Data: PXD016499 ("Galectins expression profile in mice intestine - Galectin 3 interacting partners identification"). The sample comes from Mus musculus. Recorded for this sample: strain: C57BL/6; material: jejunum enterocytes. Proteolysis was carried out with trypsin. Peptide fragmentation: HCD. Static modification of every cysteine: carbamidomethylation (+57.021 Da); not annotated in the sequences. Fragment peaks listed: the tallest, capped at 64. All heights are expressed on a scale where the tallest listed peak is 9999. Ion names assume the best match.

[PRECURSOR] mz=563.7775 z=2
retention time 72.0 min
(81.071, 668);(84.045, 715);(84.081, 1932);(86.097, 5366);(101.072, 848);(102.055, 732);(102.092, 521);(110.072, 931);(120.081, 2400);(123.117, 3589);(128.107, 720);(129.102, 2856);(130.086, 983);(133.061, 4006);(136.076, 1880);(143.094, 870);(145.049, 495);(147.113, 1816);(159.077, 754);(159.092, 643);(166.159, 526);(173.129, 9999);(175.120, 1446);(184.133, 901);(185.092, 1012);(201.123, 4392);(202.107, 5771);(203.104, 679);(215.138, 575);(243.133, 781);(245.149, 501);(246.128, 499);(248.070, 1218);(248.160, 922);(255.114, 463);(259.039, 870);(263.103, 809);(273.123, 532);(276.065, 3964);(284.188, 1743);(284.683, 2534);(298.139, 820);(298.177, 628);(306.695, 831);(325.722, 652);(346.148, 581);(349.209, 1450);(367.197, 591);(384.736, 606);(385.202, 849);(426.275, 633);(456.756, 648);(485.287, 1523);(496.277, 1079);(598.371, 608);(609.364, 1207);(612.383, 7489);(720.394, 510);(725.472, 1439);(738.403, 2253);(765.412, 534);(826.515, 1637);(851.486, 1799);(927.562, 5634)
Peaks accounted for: 147.113: y1 +K | 248.160: y2 +T | 349.209: y3 +T | 496.277: y4 +F | 609.364: y5 +L | 738.403: y6 +E | 851.486: y7 +I | 276.065: b2 +DC | 129.102: y1-18 | 130.086: y1-17 | 720.394: y6-18 | 248.070: a2 | 84.045: immonium E-18 | 84.081: immonium K-17 | 86.097: immonium L/I | 102.055: immonium E | 120.081: immonium F
Candidate: DCIELFTTK
Match confidence: 99%
Monoisotopic mass: 1125.5376 Da
Mass error: +2.5 ppm
Backbone bonds with an ion: 7 of 8
Organism: Mus musculus
Neutral mass: 1125.540 Da